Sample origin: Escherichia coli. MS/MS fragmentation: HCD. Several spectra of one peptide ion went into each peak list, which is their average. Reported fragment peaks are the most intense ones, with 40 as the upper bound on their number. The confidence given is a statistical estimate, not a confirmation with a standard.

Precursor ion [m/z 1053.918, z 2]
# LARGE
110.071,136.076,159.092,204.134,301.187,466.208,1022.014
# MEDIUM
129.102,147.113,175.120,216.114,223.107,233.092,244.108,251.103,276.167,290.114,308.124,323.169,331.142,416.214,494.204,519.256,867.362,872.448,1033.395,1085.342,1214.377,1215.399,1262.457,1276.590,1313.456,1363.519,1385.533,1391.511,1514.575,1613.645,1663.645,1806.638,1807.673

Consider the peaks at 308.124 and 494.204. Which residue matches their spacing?
The difference is 186.080, which corresponds to tryptophan (W), residue mass 186.079.

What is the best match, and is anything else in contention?
1. YSGWVESSDNDEHYDPGK, carrying a sodium ion in place of a proton (+21.982 Da) at an undetermined site (0.99)

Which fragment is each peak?
immonium H 110.071 | y1-H2O 129.102 | immonium Y 136.076 | y1 147.113 | immonium W 159.092 | y2 204.134 | internal GW-CO 216.114 | a2 223.107 | b2-H2O 233.092 | internal GW 244.108 | b2 251.103 | b3-H2O 290.114 | y3 301.187 | b3 308.124 | internal SGW 331.142 | y4 416.214 | a4 466.208 | b4 494.204 | b9 1033.395 | b11 1262.457 | a12 1363.519 | y12 1385.533 | b12 1391.511 | y13 1514.575 | y14 1613.645 | b15 1806.638

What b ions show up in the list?
b2, b3, b4, b9, b11, b12 and b15.